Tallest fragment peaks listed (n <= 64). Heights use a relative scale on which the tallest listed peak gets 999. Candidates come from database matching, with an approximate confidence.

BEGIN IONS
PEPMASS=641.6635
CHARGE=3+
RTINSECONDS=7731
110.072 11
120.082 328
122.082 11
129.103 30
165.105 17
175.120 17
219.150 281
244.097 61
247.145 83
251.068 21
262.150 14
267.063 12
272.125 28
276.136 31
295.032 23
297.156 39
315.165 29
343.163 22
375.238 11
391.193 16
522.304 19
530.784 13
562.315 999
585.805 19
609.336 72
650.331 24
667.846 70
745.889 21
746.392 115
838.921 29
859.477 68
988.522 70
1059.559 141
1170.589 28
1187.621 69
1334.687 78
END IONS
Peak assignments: 175.120 y1 +R; 262.150 y2 +S; 375.238 y3 +L; 522.304 y4 +F; 609.336 y5 +S; 746.392 y6 +H; 859.477 y7 +L; 988.522 y8 +E; 1059.559 y9 +A; 1187.621 y10 +Q; 1334.687 y11 +F; 667.846 y11^2; 745.889 y13^2 +GV; 838.921 y15^2 +AD; 247.145 b2 +FV; 1170.589 y10-17; 585.805 y10-17^2; 219.150 a2; 272.125 int DGV; 276.136 int FQ; 343.163 int VADG; 110.072 immonium H; 120.082 immonium F
Putative IDs:
  FVADGVFQAELHSFLSR - near certain
Modified residues: none
Formula: C89H131N23O25
Calculated monoisotopic mass: 1921.9686 Da
Precursor mass error: +0.0 ppm
Explained intensity: 56%
Bond coverage: 13 of 16
Measured neutral mass: 1921.969 Da
Residues whose order the peaks leave open: F1-V2, A3-D4, G5-V6

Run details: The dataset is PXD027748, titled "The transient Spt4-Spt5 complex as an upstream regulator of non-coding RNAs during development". The sample is from Paramecium tetraurelia. Sample conditions: material: whole-cell extract; time: beginning of sexual cycle (meiosis); medium: WGP medium, then starved; extract: anti-FLAG immunoprecipitate. Digest: trypsin. Run on Q Exactive.